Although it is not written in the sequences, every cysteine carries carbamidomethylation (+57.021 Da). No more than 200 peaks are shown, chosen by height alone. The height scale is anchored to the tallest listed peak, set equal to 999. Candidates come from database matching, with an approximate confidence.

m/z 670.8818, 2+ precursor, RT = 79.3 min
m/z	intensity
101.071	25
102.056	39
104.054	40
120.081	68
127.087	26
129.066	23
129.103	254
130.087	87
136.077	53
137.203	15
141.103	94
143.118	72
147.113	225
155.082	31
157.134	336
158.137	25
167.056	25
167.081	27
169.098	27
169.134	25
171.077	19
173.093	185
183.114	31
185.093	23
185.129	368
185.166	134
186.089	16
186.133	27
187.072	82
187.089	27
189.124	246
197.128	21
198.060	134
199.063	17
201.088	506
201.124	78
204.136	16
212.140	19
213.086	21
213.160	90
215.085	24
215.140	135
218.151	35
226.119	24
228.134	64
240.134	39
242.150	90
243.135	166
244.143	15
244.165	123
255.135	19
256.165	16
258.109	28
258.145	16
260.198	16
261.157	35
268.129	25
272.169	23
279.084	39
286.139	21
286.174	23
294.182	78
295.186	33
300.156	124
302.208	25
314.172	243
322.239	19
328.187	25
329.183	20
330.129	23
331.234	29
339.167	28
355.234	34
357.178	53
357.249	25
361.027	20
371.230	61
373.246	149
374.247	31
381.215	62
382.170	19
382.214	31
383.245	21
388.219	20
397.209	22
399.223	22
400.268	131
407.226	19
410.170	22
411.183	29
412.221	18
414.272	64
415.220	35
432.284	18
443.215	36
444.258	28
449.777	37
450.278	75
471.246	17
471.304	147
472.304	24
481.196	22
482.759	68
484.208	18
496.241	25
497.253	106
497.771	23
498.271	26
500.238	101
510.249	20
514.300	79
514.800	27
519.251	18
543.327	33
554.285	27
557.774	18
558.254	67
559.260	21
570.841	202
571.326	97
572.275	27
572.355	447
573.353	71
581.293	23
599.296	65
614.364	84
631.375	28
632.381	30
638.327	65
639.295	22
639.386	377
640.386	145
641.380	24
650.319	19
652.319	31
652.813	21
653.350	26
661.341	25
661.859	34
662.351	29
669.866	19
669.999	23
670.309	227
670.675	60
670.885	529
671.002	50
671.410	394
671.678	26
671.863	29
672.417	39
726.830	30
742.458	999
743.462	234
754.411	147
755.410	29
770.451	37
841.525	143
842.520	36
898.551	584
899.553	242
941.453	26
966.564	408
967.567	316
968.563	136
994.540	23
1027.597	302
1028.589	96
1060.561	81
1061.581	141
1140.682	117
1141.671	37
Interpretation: AELEGVAVTAPRK
Posterior probability: 0.99
Chemical formula: C58H101N17O19; Theoretical neutral mass: 1339.7460 Da; Precursor mass error: +2.3 ppm; Backbone bonds with an ion: 9 of 12; Protein's organism: Homo sapiens; Observed mass: 1339.749 Da; Residues the ladder does not order: A1-E2, A7-V8, P11-R12
Assignments: 102.056: imm E; 129.103: y1-H2O; 130.087: y1-NH3; 141.103: internal-AP-CO; 147.113: y1; 169.098: internal-AP; 173.093: a2; 183.114: internal-VT-H2O; 187.072: internal-EG; 201.088: b2; 201.124: internal-VT; 215.140: internal-EL-CO; 228.134: internal-GVA; 243.135: internal-EL; 268.129: internal-EGV-H2O; 286.139: internal-EGV; 286.174: a3; 300.156: internal-LEG; 314.172: b3; 357.178: internal-EGVA; 371.230: internal-VAVT; 383.245: y3-NH3; 399.223: internal-LEGV; 400.268: y3; 415.220: a4; 443.215: b4; 449.777: y9(2+); 471.304: y4; 472.304: y4 isotope; 500.238: b5; 514.300: y10(2+); 514.800: y10(2+) isotope; 570.841: y11(2+); 572.355: y5; 581.293: b6-H2O; 670.885: prec(2+); 742.458: y7; 743.462: y7 isotope; 841.525: y8; 898.551: y9; 899.553: y9 isotope; 1027.597: y10; 1140.682: y11

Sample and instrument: Species of origin: Homo sapiens. Sample details: material: colorectal tissue, microdissected cells (FFPE); clinical group: normal mucosa. The protease here was trypsin. Fragmentation: HCD.